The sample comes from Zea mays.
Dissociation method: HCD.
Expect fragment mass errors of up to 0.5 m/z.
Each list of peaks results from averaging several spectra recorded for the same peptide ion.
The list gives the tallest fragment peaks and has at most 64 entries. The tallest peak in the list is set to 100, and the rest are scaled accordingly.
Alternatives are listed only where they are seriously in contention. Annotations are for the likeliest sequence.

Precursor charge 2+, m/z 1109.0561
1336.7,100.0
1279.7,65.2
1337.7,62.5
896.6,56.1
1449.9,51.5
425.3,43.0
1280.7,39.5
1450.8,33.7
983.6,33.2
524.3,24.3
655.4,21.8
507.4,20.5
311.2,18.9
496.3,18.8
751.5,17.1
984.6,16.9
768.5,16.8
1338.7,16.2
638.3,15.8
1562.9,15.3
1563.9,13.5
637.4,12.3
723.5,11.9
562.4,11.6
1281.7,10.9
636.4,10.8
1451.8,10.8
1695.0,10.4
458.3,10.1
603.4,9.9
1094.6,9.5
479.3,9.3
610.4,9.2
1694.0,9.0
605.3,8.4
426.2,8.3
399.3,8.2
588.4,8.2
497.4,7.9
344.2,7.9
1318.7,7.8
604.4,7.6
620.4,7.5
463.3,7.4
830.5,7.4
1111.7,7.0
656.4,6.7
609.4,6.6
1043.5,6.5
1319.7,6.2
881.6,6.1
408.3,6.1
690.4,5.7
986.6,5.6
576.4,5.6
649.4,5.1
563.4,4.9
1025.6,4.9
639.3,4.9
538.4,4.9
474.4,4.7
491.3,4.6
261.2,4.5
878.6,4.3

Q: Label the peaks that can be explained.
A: 507.4 y5, 636.4 y6 +E, 896.6 y8 +PY, 983.6 y9 +S, 1111.7 y10 +Q, 1279.7 y12 +PA, 1336.7 y13 +G, 1449.9 y14 +L, 1562.9 y15 +I, 1694.0 y16 +M, 311.2 b2 +YF, 425.3 b3 +N, 524.3 b4 +V, 655.4 b5 +M, 768.5 b6 +I, 881.6 b7 +L, 878.6 y8-H2O, 1094.6 y10-NH3, 1318.7 y13-H2O, 408.3 b3-NH3, 637.4 b5-H2O, 638.3 b5-NH3, 751.5 b6-NH3, 496.3 a4, 426.2 b3+i, 639.3 b5-NH3+i, 656.4 b5+i, 984.6 y9+i, 1280.7 y12+i, 1337.7 y13+i, 1450.8 y14+i, 1695.0 y16+i

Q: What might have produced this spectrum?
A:
#1 YFNVMILGPAQSPYEGGVFK: 0.99